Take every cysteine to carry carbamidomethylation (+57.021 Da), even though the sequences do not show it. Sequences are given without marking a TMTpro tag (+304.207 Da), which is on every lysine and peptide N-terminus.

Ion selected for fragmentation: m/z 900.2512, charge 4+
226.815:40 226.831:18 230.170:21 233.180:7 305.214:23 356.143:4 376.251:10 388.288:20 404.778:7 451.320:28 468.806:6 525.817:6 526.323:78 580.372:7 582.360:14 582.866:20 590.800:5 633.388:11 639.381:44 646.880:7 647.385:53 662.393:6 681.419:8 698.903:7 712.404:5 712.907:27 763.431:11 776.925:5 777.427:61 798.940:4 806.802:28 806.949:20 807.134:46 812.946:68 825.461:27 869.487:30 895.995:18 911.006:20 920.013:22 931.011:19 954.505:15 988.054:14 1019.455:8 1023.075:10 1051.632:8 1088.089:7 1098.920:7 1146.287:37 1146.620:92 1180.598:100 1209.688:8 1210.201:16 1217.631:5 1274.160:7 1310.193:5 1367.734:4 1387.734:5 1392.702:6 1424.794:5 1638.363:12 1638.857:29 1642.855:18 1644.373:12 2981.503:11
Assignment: AKQDLEMEALTFKPEEWGMK (prob. 0.99)
Modifications: only the fixed ones
Elemental formula: C138[13C]28H265N29[15N]8O45S2
Calculated monoisotopic mass: 3596.9729 Da
Precursor mass error: +0.8 ppm
Share of listed intensity explained: 64%
Neutral mass: 3596.976 Da
Order not shown by the fragments: P14-E15
Assignments: {"451.320": "y1", "582.360": "y2", "639.381": "y3", "825.461": "y4", "954.505": "y5", "1180.598": "y7", "590.800": "y7++", "806.949": "y8++", "931.011": "y10++", "1023.075": "y12++", "1217.631": "y15++", "376.251": "b1", "404.778": "b2++", "468.806": "b3++", "1051.632": "b4", "526.323": "b4++", "582.866": "b5++", "647.385": "b6++", "1424.794": "b7", "712.907": "b7++", "777.427": "b8++", "812.946": "b9++", "869.487": "b10++", "920.013": "b11++", "1209.688": "b13++", "806.802": "b13+++", "911.006": "b11-H2O++", "895.995": "precursor-NH3++++", "356.143": "internal PEE", "305.214": "whole tag", "807.134": "b13+++ iso1"}

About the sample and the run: Protease used: trypsin. The instrument in this experiment was Orbitrap Fusion Lumos.